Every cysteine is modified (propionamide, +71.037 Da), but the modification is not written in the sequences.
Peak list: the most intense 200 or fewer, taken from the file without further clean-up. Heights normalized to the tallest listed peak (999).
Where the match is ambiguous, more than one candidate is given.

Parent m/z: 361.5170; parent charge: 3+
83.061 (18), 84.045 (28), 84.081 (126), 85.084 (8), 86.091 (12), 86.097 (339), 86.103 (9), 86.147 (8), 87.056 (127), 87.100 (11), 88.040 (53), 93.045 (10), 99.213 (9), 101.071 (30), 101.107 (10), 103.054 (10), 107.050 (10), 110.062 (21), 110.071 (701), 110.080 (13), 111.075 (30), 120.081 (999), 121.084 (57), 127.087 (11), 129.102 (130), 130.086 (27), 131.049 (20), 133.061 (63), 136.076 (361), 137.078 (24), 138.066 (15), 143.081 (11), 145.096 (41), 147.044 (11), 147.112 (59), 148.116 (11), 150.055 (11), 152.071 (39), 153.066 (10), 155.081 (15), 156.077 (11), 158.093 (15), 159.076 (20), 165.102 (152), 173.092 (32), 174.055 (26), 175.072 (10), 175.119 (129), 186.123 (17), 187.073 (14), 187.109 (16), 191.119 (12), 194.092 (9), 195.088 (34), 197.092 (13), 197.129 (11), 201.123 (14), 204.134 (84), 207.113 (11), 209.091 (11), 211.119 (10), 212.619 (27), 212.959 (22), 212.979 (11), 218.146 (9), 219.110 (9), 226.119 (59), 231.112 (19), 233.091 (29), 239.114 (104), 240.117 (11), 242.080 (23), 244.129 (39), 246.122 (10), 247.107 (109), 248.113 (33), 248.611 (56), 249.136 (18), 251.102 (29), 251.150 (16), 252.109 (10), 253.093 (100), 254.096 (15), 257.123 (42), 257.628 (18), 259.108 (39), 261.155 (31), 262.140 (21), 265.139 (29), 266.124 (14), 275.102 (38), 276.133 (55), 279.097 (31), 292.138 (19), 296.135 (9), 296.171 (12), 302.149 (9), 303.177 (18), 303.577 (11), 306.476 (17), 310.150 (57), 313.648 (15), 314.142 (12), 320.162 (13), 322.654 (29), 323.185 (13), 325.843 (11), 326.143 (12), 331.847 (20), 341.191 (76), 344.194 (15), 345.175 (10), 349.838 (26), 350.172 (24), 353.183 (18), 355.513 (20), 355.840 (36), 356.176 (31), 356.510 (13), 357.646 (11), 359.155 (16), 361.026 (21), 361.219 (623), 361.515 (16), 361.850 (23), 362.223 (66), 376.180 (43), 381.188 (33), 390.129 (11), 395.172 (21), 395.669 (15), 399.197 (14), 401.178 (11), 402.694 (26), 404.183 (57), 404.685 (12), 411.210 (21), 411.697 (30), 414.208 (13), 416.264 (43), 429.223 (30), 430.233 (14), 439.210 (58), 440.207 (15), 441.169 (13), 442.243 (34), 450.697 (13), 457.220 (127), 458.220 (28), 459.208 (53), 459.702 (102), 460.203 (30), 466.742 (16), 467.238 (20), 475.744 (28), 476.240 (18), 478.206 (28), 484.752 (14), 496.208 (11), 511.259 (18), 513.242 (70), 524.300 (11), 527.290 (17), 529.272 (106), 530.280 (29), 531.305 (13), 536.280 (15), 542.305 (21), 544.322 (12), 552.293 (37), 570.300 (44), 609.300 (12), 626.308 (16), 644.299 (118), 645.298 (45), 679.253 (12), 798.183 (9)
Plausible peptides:
#1 HTAFIHDKN (confidence 99%)
Source protein: Phosphopantothenate--cysteine ligase (PPCS, A0A3S5ZP75)
Protein positions: 303-311
Species: Bos taurus
Measured neutral mass: 1081.529 Da
Order not fixed by the main ion series: H1-T2
Assignments: 120.081 (immonium F); 110.071 (immonium H); 86.097 (immonium L/I); 457.220 (b4+); 87.056 (immonium N); 84.081 (immonium K-NH3); 239.114 (b2+); 253.093 (internal HD); 513.242 (y4+); 133.061 (y1+); 439.210 (b4-H2O+); 310.150 (b3+); 121.084 (immonium F M+1); 248.611 (y4-NH3++); 88.040 (immonium D); 570.300 (b5+); 376.180 (y3+); 257.123 (y4++); 145.096 (internal TA-CO); 244.129 (y2-NH3+); 552.293 (b5-H2O+); 355.840 (precursor-NH3+++); 381.188 (internal HDK); 173.092 (internal TA); 356.176 (precursor-NH3+++ M+1); 261.155 (y2+); 411.697 (b7++); 111.075 (immonium H M+1); 429.223 (a4+); 475.744 (b8++); 458.220 (b4+ M+1); 402.694 (b7-H2O++); 542.305 (a5+); 355.513 (precursor-H2O+++); 292.138 (b3-H2O+); 257.628 (y4++ M+1); 361.515 (precursor+++); 251.150 (internal IH); 466.742 (b8-H2O++); 359.155 (y3-NH3+); 155.081 (internal TA-H2O); 254.096 (internal HD M+1); 356.510 (precursor-NH3+++ M+2); 320.162 (internal TAF); 414.208 (y7-NH3++); 191.119 (internal AF-CO); 609.300 (y5-NH3+); 240.117 (b2+ M+1); 211.119 (a2+); 101.107 (immonium K); 345.175 (b6-H2O++); 302.149 (internal TAF-H2O); 219.110 (internal AF); 85.084 (immonium K-NH3 M+1)

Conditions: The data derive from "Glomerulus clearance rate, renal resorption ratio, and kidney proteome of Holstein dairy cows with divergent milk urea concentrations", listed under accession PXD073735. The biological source of the sample is Bos taurus. Sample details: strain: German Holstein; material: kidney cortex and medulla; medium: total mixed ration, 15% crude protein. Protease for the digest: trypsin. Spectra were acquired on Q Exactive HF.